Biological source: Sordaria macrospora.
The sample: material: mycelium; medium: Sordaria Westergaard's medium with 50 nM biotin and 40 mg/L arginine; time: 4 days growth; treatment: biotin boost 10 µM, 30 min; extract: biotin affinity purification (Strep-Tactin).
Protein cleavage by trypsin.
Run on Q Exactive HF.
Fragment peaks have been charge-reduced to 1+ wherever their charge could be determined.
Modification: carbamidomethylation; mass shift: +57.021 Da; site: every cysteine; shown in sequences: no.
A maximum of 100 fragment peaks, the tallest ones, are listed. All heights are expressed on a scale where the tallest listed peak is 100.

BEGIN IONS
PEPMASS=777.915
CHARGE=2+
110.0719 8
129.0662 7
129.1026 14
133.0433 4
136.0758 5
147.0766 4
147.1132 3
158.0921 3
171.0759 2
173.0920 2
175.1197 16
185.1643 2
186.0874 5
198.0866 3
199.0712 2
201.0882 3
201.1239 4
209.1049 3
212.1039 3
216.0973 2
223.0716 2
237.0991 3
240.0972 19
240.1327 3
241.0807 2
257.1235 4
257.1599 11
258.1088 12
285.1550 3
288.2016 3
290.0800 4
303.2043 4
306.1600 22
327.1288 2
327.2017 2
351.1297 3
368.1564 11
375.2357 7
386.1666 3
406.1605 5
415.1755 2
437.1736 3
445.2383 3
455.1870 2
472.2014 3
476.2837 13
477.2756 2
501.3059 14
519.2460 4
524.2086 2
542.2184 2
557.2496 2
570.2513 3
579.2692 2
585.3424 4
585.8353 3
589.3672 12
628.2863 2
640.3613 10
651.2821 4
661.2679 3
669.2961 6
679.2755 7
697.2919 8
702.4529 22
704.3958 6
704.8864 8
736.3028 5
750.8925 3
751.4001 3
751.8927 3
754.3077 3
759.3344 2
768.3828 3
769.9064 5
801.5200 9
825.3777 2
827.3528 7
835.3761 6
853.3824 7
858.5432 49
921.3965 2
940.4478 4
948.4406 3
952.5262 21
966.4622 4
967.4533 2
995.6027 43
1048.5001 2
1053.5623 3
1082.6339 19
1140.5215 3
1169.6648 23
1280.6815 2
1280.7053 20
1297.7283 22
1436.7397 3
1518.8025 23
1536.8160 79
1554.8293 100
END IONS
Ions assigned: 110.0719 -> immonium H; 158.0921 -> y1-17; 175.1197 -> y1; 198.0866 -> internal QS-18; 201.1239 -> internal SL; 216.0973 -> internal QS; 240.0972 -> b2-18; 241.0807 -> b2-17; 257.1235 -> internal QQ; 258.1088 -> b2; 288.2016 -> y2; 368.1564 -> b3-18; 375.2357 -> y3; 386.1666 -> b3; 455.1870 -> b4-18; 476.2837 -> y4; 542.2184 -> b5-18; 585.3424 -> y11^2; 589.3672 -> y5; 640.3613 -> y12-18^2; 669.2961 -> a6; 679.2755 -> b6-18; 697.2919 -> b6; 702.4529 -> y6; 704.3958 -> y13-18^2; 704.8864 -> y13-17^2; 736.3028 -> b7-18; 754.3077 -> b7; 801.5200 -> y7; 835.3761 -> b8-18; 853.3824 -> b8; 858.5432 -> y8; 966.4622 -> b9; 995.6027 -> y9; 1082.6339 -> y10; 1169.6648 -> y11; 1280.7053 -> y12-17; 1297.7283 -> y12; 1554.8293 -> precursor
Leading candidate: EQQSSHGVLLTSLR
Conf.: 0.99
Mods: none
Monoisotopic mass: 1553.8162 Da
Explained intensity: 59%
Bond coverage: 12 of 13
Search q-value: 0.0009
From protein: Protein phosphatase PP2A regulatory subunit A (SMACR_01919, A0A8S8ZHQ9)
Location: 239-252
Organism: Sordaria macrospora
Residues whose order the peaks leave open: E1-Q2